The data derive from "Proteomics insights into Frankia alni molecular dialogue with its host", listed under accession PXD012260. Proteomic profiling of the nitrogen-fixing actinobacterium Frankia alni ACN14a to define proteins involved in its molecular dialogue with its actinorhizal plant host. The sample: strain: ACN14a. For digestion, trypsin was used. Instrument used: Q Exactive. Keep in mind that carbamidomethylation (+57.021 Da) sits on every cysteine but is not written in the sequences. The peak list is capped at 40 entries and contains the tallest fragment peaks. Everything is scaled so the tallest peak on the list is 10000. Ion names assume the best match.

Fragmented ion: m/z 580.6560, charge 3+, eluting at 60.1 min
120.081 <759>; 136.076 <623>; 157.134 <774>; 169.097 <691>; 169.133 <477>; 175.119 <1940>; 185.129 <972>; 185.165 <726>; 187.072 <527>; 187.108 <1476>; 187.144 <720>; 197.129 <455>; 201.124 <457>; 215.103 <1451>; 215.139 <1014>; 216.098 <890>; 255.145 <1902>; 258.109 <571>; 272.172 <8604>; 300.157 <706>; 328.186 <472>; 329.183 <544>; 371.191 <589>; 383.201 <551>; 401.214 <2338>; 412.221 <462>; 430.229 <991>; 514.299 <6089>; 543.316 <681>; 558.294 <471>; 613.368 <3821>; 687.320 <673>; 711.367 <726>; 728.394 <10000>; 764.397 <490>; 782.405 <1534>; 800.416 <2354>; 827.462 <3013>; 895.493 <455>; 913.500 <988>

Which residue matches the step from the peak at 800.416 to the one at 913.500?
Measured gap 113.084 versus residue mass 113.084: a match to leucine or isoleucine (L/I).

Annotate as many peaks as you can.
mz,ion
157.134,internal IA-CO
175.119,y1
185.129,internal IA
187.072,internal AD
187.108,internal VD-CO
187.144,a2
197.129,b2-H2O
215.103,internal VD
215.139,b2
216.098,internal SQ
255.145,y2-NH3
258.109,internal ADA
272.172,y2
300.157,internal IAD
328.186,internal LVD
329.183,internal SQI
371.191,internal IADA
383.201,y3-H2O
401.214,y3
412.221,b4-H2O
430.229,b4
514.299,y4
543.316,b5
613.368,y5
711.367,b7-H2O
728.394,y6
782.405,b8-H2O
800.416,b8
827.462,y7
895.493,b9-H2O
913.500,b9

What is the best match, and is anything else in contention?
{"LTSQIADALVDVLEPR": "confident"}